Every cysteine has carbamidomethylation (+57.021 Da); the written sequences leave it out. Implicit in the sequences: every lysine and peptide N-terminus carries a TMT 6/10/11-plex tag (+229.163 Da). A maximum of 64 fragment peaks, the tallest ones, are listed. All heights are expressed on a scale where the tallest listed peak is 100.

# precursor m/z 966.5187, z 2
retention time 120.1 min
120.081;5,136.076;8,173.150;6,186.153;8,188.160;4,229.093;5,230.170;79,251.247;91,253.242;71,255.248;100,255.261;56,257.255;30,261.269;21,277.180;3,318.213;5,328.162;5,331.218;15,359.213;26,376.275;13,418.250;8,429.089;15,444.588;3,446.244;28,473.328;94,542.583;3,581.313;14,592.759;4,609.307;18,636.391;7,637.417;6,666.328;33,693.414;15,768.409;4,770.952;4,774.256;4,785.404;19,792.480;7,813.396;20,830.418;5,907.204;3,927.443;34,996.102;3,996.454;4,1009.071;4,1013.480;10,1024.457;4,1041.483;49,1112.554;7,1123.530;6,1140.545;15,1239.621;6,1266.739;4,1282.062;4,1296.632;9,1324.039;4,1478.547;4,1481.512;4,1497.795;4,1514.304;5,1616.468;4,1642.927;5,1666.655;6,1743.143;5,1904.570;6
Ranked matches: {"ESYGFNNVVGYPK": 0.99}
Mods: only the fixed ones
Elemental formula: C84[13C]8H136N18[15N]2O25
Theoretical neutral mass: 1931.0195 Da
Precursor mass error: +1.8 ppm
Bonds covered: 12 of 12
Observed mass: 1931.023 Da
Order not shown by the fragments: none
Fragment matches:
* 120.081 = imm(F)
* 136.076 = imm(Y)
* 229.093 = internal NN
* 230.170 = intact tag
* 328.162 = internal NNV
* 331.218 = a(1)
* 359.213 = b(1)
* 376.275 = y(1)
* 418.250 = a(2)
* 446.244 = b(2)
* 473.328 = y(2)
* 581.313 = a(3)
* 609.307 = b(3)
* 636.391 = y(3)
* 666.328 = b(4)
* 693.414 = y(4)
* 785.404 = a(5)
* 792.480 = y(5)
* 813.396 = b(5)
* 927.443 = b(6)
* 1024.457 = b(7)-NH3
* 1041.483 = b(7)
* 1112.554 = a(8)
* 1123.530 = b(8)-NH3
* 1140.545 = b(8)
* 1239.621 = b(9)
* 1296.632 = b(10)

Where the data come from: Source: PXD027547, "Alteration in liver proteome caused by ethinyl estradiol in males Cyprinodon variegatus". Taxon: Cyprinodon variegatus. The peptides result from digestion with trypsin. Tandem mass spectra were obtained on LTQ Orbitrap Elite.